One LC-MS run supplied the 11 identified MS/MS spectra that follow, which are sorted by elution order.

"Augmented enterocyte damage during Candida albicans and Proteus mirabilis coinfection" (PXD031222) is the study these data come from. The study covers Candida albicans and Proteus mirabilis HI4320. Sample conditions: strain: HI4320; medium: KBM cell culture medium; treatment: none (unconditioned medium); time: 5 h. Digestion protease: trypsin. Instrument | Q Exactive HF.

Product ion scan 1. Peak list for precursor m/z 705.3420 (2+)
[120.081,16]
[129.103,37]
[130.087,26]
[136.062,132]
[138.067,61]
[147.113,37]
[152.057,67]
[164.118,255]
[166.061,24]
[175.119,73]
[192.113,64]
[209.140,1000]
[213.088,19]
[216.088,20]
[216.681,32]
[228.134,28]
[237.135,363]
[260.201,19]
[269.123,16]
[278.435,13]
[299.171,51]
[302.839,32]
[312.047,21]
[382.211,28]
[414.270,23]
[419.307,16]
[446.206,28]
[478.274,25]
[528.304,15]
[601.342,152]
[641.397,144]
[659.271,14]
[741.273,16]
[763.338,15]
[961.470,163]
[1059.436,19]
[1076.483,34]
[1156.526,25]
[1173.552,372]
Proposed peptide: HVPDSGTDNAQLR
Match probability: 90%
Alternative assignments: none in contention
Modifications: none | Elemental formula: C57H92N20O22 | Calculated mass: 1408.6695 Da | Bonds covered: 4 of 12 | Taxon: Proteus mirabilis
Ion assignments: {"175.119": "y1", "601.342": "y5", "961.470": "y9", "1173.552": "y11", "237.135": "b2", "1156.526": "y11-NH3", "209.140": "a2", "213.088": "PD internal"}

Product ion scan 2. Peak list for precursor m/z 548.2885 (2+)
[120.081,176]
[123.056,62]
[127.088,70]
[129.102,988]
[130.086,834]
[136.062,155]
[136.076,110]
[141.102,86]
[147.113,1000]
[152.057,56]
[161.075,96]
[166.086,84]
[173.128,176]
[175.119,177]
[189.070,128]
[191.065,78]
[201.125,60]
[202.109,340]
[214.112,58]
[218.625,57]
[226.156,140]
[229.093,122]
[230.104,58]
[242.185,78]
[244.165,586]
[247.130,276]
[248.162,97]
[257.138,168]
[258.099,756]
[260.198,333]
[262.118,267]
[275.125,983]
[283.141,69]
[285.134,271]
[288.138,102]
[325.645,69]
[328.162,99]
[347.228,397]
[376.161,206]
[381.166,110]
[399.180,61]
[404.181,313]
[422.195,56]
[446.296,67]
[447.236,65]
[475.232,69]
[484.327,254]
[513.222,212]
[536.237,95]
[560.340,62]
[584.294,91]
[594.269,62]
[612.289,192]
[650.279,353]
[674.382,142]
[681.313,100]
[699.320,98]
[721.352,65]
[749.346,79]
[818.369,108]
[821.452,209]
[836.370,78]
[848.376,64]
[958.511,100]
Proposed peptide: HHFNNVSLK
Match probability: 99%
Alternative assignments: none in contention
Modifications: none | Elemental formula: C49H74N16O13 | Calculated mass: 1094.5621 Da | Bonds covered: 8 of 8 | Taxon: Proteus mirabilis
Ion assignments: {"147.113": "y1", "260.198": "y2", "347.228": "y3", "446.296": "y4", "560.340": "y5", "674.382": "y6", "821.452": "y7", "958.511": "y8", "275.125": "b2", "422.195": "b3", "536.237": "b4", "650.279": "b5", "325.645": "b5++", "749.346": "b6", "836.370": "b7", "475.232": "b8++", "129.102": "y1-H2O", "130.086": "y1-NH3", "242.185": "y2-H2O", "404.181": "b3-H2O", "818.369": "b7-H2O", "247.130": "a2", "721.352": "a6", "173.128": "SL-CO internal", "201.125": "SL internal", "229.093": "NN internal", "257.138": "HF-CO internal", "262.118": "FN internal", "285.134": "HF internal", "328.162": "NNV internal", "376.161": "FNN internal", "399.180": "HFN internal", "513.222": "HFNN internal", "120.081": "imm(F)"}

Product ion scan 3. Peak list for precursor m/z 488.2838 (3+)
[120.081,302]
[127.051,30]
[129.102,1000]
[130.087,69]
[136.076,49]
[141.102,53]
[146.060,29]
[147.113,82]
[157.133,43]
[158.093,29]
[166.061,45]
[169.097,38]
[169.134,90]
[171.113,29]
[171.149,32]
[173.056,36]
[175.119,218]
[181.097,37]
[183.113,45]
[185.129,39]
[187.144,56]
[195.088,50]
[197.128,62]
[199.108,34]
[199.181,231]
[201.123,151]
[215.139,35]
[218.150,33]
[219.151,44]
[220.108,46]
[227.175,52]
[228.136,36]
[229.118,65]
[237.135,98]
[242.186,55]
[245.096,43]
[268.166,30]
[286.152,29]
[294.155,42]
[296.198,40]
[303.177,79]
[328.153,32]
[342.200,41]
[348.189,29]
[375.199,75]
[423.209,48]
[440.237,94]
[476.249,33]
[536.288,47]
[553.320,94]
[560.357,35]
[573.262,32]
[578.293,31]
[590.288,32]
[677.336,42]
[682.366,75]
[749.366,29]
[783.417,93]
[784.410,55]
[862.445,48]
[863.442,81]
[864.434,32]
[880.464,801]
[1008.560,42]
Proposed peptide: ILDIKPTELHQR
Match probability: 99%
Alternative assignments: none in contention
Modifications: none | Elemental formula: C65H111N19O19 | Calculated mass: 1461.8304 Da | Bonds covered: 10 of 11 | Taxon: Proteus mirabilis
Ion assignments: {"175.119": "y1", "303.177": "y2", "440.237": "y3", "553.320": "y4", "682.366": "y5", "783.417": "y6", "880.464": "y7", "1008.560": "y8", "227.175": "b2", "342.200": "b3", "158.093": "y1-NH3", "286.152": "y2-NH3", "423.209": "y3-NH3", "862.445": "y7-H2O", "863.442": "y7-NH3", "199.181": "a2", "328.153": "PTE internal", "578.293": "PTELH internal"}

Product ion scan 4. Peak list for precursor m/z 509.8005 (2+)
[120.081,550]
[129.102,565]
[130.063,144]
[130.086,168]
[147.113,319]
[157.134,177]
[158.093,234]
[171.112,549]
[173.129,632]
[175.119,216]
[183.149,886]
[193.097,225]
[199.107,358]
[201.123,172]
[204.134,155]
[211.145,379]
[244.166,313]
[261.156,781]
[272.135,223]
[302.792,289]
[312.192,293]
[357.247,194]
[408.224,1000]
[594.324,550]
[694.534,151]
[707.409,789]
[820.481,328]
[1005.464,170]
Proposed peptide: TPLLSVFGGK
Match probability: 99%
Alternative assignments: none in contention
Modifications: none | Elemental formula: C48H79N11O13 | Calculated mass: 1017.5859 Da | Bonds covered: 7 of 9 | Taxon: Proteus mirabilis
Ion assignments: {"147.113": "y1", "204.134": "y2", "261.156": "y3", "408.224": "y4", "594.324": "y6", "707.409": "y7", "199.107": "b2", "312.192": "b3", "129.102": "y1-H2O", "130.086": "y1-NH3", "171.112": "a2", "173.129": "LS-CO internal", "183.149": "PL-CO internal", "201.123": "LS internal", "211.145": "PL internal", "120.081": "imm(F)"}

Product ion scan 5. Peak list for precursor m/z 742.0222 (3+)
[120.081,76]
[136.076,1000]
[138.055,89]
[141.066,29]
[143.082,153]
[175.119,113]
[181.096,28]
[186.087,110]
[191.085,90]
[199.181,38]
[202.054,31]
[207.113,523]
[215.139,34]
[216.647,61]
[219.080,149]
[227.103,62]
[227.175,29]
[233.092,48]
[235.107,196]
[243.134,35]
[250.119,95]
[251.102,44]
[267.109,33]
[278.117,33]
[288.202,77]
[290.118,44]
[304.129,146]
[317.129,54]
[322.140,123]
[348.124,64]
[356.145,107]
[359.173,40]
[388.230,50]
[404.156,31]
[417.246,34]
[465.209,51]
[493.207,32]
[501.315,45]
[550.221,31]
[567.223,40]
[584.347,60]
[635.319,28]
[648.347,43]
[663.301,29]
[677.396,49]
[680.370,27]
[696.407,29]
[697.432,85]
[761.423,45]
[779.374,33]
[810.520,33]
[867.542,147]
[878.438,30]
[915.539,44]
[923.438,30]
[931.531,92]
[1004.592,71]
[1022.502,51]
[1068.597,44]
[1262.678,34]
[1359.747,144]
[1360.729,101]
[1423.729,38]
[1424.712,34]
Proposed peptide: AYSMANYPEEHGIIM(+15.99)LNVR
Match probability: 99%
Alternative assignments: none in contention
Modifications: oxidation on M15 | Elemental formula: C97H150N26O30S2 | Calculated mass: 2223.0453 Da | Bonds covered: 10 of 18 | Taxon: Proteus mirabilis
Ion assignments: {"175.119": "y1", "388.230": "y3", "501.315": "y4", "648.347": "y5", "761.423": "y6", "931.531": "y8", "1068.597": "y9", "1423.729": "y12", "235.107": "b2", "322.140": "b3", "584.347": "y5-CH4SO", "697.432": "y6-CH4SO", "810.520": "y7-CH4SO", "867.542": "y8-CH4SO", "1004.592": "y9-CH4SO", "1262.678": "y11-CH4SO", "304.129": "b3-H2O", "207.113": "a2", "186.087": "AN internal", "191.085": "SM-CO internal", "199.181": "II-CO internal", "219.080": "SM internal", "227.103": "PE internal", "227.175": "II internal", "233.092": "YS-H2O internal", "251.102": "YS internal", "267.109": "EH internal", "290.118": "SMA internal", "317.129": "MAN internal", "356.145": "PEE internal", "550.221": "PEEHG internal", "136.076": "imm(Y)"}

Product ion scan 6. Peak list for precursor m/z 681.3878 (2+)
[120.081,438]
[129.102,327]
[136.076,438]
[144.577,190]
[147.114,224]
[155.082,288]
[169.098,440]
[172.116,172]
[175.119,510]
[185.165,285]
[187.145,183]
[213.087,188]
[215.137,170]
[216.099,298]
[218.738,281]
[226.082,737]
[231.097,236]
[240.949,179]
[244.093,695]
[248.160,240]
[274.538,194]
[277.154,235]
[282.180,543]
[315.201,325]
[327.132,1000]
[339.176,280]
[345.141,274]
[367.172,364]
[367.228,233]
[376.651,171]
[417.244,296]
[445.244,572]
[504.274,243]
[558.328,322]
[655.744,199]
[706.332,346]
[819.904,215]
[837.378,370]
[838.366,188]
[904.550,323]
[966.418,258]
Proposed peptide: NETIPAIYIVTK
Match probability: 90%
Alternative assignments: none in contention
Modifications: none | Elemental formula: C63H104N14O19 | Calculated mass: 1360.7602 Da | Bonds covered: 5 of 11 | Taxon: Proteus mirabilis
Ion assignments: {"147.114": "y1", "248.160": "y2", "904.550": "y8", "244.093": "b2", "345.141": "b3", "129.102": "y1-H2O", "226.082": "b2-H2O", "327.132": "b3-H2O", "216.099": "a2", "282.180": "IPA internal", "445.244": "PAIY internal", "558.328": "PAIYI internal", "136.076": "imm(Y)"}

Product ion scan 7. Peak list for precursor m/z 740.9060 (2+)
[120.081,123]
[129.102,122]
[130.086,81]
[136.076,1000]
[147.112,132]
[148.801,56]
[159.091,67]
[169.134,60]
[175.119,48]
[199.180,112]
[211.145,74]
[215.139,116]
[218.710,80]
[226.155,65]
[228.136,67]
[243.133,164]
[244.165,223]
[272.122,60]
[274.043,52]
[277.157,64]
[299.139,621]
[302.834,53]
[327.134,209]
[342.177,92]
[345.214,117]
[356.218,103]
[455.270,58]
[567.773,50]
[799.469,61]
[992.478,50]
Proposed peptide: YYLELLNNITPK
Match probability: 90%
Alternative assignments: none in contention
Modifications: none | Elemental formula: C70H109N15O20 | Calculated mass: 1479.7973 Da | Bonds covered: 5 of 11 | Taxon: Proteus mirabilis
Ion assignments: {"147.112": "y1", "244.165": "y2", "345.214": "y3", "799.469": "y7", "327.134": "b2", "129.102": "y1-H2O", "130.086": "y1-NH3", "226.155": "y2-H2O", "299.139": "a2", "215.139": "IT internal", "228.136": "LN internal", "243.133": "LE internal", "277.157": "YL internal", "342.177": "LNN internal", "356.218": "LEL internal", "136.076": "imm(Y)"}

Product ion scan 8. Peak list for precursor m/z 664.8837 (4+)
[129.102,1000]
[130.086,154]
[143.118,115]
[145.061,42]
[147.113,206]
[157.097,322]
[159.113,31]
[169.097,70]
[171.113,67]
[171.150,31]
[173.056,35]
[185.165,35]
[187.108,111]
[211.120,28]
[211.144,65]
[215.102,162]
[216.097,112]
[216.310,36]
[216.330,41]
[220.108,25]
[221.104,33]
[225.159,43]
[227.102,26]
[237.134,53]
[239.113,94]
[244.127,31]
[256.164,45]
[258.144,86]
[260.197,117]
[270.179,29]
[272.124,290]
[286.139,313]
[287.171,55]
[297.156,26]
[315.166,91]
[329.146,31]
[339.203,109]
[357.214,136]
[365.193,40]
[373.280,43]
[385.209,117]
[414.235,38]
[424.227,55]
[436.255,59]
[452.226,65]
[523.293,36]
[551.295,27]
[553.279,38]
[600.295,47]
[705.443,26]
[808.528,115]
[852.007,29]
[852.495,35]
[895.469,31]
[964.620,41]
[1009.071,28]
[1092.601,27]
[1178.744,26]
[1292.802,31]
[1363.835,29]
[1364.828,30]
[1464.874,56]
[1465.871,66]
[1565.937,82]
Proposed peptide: GVVDGLVSGAVHTTANTIRPPLQLIK
Match probability: 99%
Alternative assignments: none in contention
Modifications: none | Elemental formula: C118H202N34O35 | Calculated mass: 2655.5072 Da | Bonds covered: 14 of 25 | Taxon: Proteus mirabilis
Ion assignments: {"147.113": "y1", "260.197": "y2", "373.280": "y3", "808.528": "y7", "964.620": "y8", "1178.744": "y10", "1292.802": "y11", "1363.835": "y12", "1464.874": "y13", "1565.937": "y14", "852.007": "y15++", "1009.071": "y19++", "157.097": "b2", "256.164": "b3", "130.086": "y1-NH3", "523.293": "b6-H2O", "129.102": "a2", "143.118": "GL-CO internal", "145.061": "SG internal", "159.113": "VS-CO internal", "169.097": "VS-H2O internal", "171.113": "GL internal", "173.056": "DG internal", "187.108": "VS internal", "211.120": "HT-CO internal", "211.144": "PL internal", "215.102": "VD internal", "216.097": "NT internal", "221.104": "HT-H2O internal", "237.134": "VH internal", "239.113": "HT internal", "244.127": "VSG internal", "270.179": "GLV internal", "272.124": "VDG internal", "286.139": "DGL internal", "315.166": "VSGA internal", "339.203": "PLQ internal", "357.214": "GLVS internal", "365.193": "GAVH internal", "385.209": "VDGL internal", "436.255": "PPLQ internal", "1364.828": "y12 13C", "1465.871": "y13 13C"}

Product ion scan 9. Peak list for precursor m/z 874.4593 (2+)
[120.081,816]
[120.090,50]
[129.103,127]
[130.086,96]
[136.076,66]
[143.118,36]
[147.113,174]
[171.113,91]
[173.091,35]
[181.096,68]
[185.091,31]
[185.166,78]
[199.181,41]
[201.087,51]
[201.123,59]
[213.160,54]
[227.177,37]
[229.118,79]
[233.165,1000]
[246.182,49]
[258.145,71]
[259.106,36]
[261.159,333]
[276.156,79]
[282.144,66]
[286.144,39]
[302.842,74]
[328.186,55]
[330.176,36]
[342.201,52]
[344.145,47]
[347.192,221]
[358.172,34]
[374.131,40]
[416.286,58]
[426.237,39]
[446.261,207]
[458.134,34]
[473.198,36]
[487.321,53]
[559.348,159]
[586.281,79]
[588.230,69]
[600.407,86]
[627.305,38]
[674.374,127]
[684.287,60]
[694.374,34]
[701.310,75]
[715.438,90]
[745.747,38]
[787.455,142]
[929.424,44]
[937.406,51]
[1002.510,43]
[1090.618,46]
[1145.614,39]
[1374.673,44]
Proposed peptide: FILDDSGNVLDIVAEK
Match probability: 99%
Alternative assignments: none in contention
Modifications: none | Elemental formula: C78H126N18O27 | Calculated mass: 1746.9040 Da | Bonds covered: 9 of 15 | Taxon: Proteus mirabilis
Ion assignments: {"147.113": "y1", "276.156": "y2", "347.192": "y3", "446.261": "y4", "559.348": "y5", "674.374": "y6", "787.455": "y7", "1374.673": "y13", "261.159": "b2", "129.103": "y1-H2O", "130.086": "y1-NH3", "258.145": "y2-H2O", "586.281": "b5-H2O", "233.165": "a2", "143.118": "VA-CO internal", "171.113": "VA internal", "173.091": "AE-CO internal", "185.166": "VL-CO internal", "199.181": "IL-CO internal", "201.087": "AE internal", "201.123": "LD-CO internal", "213.160": "VL internal", "227.177": "IL internal", "229.118": "LD internal", "259.106": "SGN internal", "328.186": "VLD internal", "342.201": "ILD internal", "344.145": "LDD internal", "358.172": "SGNV internal", "374.131": "DSGN internal", "120.081": "imm(F)"}

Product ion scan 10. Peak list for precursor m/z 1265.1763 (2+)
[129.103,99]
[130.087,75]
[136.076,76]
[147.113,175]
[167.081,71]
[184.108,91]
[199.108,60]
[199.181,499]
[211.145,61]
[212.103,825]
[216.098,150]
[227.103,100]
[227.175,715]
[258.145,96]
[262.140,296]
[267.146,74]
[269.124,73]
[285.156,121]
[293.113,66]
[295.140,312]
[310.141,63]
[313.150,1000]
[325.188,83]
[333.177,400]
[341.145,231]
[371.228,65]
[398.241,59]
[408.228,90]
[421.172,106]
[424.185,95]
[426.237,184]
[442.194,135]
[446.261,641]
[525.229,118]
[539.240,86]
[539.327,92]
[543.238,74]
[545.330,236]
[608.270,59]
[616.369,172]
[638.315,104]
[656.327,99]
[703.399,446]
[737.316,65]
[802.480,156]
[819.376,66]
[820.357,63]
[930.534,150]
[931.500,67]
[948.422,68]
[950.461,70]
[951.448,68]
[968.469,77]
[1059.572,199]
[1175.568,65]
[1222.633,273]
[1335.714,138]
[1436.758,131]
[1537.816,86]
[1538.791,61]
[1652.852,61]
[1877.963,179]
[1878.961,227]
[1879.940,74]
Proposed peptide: LLLPNTPENTTLYEQVSAVLADK
Match probability: 99%
Alternative assignments: none in contention
Modifications: none | Elemental formula: C113H185N27O38 | Calculated mass: 2528.3374 Da | Bonds covered: 15 of 22 | Taxon: Proteus mirabilis
Ion assignments: {"147.113": "y1", "262.140": "y2", "333.177": "y3", "446.261": "y4", "545.330": "y5", "616.369": "y6", "703.399": "y7", "930.534": "y9", "1059.572": "y10", "1222.633": "y11", "1335.714": "y12", "1436.758": "y13", "1537.816": "y14", "1877.963": "y17", "227.175": "b2", "129.103": "y1-H2O", "130.087": "y1-NH3", "199.181": "a2", "184.108": "PN-CO internal", "199.108": "TP internal", "211.145": "LP internal", "212.103": "PN internal", "216.098": "NT internal", "227.103": "PE internal", "258.145": "VSA internal", "293.113": "YE internal", "295.140": "PNT-H2O internal", "313.150": "PNT internal", "325.188": "LPN internal", "341.145": "PEN internal", "371.228": "SAVL internal", "421.172": "YEQ internal", "426.237": "LPNT internal", "442.194": "NTPE internal", "543.238": "PENTT internal", "656.327": "PENTTL internal", "136.076": "imm(Y)", "1878.961": "y17 13C"}

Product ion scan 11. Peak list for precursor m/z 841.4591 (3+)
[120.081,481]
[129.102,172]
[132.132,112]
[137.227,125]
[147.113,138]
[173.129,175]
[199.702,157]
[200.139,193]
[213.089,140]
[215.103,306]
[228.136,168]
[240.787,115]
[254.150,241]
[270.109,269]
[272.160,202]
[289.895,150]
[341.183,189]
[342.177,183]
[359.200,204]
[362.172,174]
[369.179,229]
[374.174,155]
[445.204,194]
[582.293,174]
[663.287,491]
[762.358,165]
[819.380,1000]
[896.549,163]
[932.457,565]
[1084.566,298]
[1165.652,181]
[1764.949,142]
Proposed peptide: VATLVGEILPDGVVNIIGVGSC(+57.02)PSR
Match probability: 90%
Alternative assignments: none in contention
Modifications: carbamidomethylation on C22 | Elemental formula: C110H188N30O35S | Calculated mass: 2521.3574 Da | Bonds covered: 8 of 24 | Taxon: Proteus mirabilis
Ion assignments: {"359.200": "y3", "663.287": "y6", "762.358": "y7", "819.380": "y8", "932.457": "y9", "272.160": "b3", "896.549": "b9", "1165.652": "b12", "342.177": "y3-NH3", "254.150": "b3-H2O", "200.139": "NI-CO internal", "213.089": "PD internal", "228.136": "NI internal", "270.109": "PDG internal", "369.179": "PDGV internal", "582.293": "PDGVVN internal"}